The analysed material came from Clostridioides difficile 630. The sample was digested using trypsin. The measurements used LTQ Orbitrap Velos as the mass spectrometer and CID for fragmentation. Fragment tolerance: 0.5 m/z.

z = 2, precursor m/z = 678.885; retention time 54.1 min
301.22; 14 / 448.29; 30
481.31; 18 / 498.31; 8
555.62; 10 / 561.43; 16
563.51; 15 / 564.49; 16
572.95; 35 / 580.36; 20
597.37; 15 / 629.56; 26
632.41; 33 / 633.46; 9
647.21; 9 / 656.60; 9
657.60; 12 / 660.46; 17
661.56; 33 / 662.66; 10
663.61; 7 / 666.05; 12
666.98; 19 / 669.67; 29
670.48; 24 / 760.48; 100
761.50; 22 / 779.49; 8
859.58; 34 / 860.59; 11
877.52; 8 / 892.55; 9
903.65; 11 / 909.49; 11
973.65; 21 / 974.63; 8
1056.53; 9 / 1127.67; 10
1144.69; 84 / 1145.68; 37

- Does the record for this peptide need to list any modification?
  No, there is none to report.

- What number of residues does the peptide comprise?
  A total of 13 residues.

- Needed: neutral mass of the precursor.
  Computed: 1355.755 Da. Method: (m/z − 1.00728) × 2.

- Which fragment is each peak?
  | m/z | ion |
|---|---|
| 301.22 | y3 |
| 448.29 | y4 |
| 561.43 | y5 |
| 632.41 | y6 |
| 760.48 | y7 |
| 859.58 | y8 |
| 973.65 | y9 |
| 1144.69 | y11 |
| 572.95 | y11++ |
| 629.56 | y12++ |
| 498.31 | b5 |
| 597.37 | b6 |
| 909.49 | b9 |
| 1056.53 | b10 |
| 1127.67 | y11-NH3 |
| 481.31 | b5-NH3 |
| 580.36 | b6-NH3 |
| 779.49 | b8-NH3 |
| 892.55 | b9-NH3 |
| 633.46 | y6 iso1 |
| 761.50 | y7 iso1 |
| 860.59 | y8 iso1 |
| 974.63 | y9 iso1 |
| 1145.68 | y11 iso1 |

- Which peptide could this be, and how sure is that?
  VIGNNVQAIFGPK
Probability: 0.99

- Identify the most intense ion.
  At m/z 760.48 the ion is y7, which denotes the last 7 residues (QAIFGPK), charge 1+.

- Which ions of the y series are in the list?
  y3, y4, y5, y6, y7, y8, y9, y11 and y12.